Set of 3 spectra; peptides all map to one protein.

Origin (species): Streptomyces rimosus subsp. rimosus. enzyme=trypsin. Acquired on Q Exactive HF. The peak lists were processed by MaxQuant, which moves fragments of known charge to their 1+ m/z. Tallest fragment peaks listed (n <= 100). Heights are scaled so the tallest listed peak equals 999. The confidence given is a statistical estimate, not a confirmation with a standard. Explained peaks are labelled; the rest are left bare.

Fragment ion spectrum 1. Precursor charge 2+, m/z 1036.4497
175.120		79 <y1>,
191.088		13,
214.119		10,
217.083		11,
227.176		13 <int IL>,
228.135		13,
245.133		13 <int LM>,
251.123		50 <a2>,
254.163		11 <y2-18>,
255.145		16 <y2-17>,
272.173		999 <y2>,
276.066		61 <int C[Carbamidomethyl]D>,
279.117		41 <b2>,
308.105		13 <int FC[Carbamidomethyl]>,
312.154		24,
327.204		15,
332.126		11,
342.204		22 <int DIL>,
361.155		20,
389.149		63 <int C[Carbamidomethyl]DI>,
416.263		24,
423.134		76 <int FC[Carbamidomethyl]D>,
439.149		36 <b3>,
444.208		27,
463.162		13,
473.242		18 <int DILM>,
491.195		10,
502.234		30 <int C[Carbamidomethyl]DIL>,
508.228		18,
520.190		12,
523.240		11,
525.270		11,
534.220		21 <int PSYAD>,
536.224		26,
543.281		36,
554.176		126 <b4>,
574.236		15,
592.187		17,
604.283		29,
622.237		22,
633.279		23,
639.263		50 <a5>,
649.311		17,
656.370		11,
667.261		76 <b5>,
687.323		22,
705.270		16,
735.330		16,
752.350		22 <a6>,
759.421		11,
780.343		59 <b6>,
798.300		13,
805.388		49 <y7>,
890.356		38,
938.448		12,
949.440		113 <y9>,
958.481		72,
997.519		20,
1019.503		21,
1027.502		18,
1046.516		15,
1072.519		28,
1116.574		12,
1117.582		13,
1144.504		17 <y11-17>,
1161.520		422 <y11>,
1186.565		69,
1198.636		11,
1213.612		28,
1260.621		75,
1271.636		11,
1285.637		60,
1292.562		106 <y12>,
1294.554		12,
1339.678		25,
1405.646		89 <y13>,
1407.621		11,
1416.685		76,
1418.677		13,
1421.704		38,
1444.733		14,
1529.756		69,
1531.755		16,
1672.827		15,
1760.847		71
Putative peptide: MFC[Carbamidomethyl]DILMPDGSPSYADPR - 99%

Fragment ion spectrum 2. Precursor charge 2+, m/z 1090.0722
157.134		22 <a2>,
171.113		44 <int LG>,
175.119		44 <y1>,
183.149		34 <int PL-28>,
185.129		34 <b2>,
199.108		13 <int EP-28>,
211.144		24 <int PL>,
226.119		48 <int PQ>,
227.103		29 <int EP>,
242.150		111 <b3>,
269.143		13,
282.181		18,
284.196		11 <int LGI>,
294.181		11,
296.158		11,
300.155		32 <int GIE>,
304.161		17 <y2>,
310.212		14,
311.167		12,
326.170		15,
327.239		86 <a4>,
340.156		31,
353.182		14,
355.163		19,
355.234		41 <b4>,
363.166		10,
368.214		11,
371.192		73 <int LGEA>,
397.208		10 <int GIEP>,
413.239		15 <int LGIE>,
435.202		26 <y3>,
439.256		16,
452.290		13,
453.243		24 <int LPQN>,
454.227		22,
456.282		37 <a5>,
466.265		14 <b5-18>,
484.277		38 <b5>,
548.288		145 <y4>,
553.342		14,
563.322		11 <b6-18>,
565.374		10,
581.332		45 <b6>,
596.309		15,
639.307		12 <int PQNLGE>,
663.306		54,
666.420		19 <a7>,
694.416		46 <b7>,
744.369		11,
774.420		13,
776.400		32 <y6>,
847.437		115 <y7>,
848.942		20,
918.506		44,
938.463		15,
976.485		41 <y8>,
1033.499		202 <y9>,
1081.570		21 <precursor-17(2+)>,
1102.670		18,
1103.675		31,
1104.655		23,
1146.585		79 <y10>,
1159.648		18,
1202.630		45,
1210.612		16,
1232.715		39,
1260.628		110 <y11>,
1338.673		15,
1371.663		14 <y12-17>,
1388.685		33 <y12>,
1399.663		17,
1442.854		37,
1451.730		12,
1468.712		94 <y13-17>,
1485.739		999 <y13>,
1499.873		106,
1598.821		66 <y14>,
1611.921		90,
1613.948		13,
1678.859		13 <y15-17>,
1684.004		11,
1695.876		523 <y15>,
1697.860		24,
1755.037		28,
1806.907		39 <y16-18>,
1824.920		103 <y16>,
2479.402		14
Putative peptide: ALGIEPLPQNLGEAIDLMER - 99%

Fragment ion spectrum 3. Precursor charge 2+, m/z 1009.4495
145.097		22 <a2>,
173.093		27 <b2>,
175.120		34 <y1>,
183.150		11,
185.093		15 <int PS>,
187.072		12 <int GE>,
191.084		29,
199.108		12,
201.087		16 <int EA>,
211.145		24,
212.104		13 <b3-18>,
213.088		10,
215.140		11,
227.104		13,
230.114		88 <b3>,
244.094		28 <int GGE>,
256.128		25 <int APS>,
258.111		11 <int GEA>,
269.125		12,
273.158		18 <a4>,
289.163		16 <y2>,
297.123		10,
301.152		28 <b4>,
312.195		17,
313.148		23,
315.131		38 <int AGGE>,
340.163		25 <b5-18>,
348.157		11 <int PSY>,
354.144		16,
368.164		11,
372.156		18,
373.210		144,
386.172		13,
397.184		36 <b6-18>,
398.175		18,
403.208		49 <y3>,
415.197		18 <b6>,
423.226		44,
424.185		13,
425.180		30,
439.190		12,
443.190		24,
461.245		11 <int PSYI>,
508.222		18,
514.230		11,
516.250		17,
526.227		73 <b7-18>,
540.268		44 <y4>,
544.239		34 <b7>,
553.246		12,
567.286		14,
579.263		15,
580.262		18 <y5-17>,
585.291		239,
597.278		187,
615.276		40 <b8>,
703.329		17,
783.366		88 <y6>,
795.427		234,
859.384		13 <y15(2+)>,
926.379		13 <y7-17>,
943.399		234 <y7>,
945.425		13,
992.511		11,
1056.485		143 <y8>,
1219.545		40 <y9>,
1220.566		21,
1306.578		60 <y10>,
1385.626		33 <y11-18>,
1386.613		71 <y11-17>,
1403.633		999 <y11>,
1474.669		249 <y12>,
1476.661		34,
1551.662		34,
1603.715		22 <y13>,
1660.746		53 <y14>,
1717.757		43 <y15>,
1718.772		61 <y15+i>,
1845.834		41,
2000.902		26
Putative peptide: TAGAGGEAPSYIC[Carbamidomethyl]WGHNNR - 99%

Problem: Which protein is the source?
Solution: Glutamine synthetase 2 (glnA2, A0ABY3Z964).

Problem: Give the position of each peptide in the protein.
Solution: MFCDILMPDGSPSYADPR (91-108), TAGAGGEAPSYICWGHNNR (304-322), ALGIEPLPQNLGEAIDLMER (391-410).

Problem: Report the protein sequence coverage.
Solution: 57 of the 453 residues, or 13%.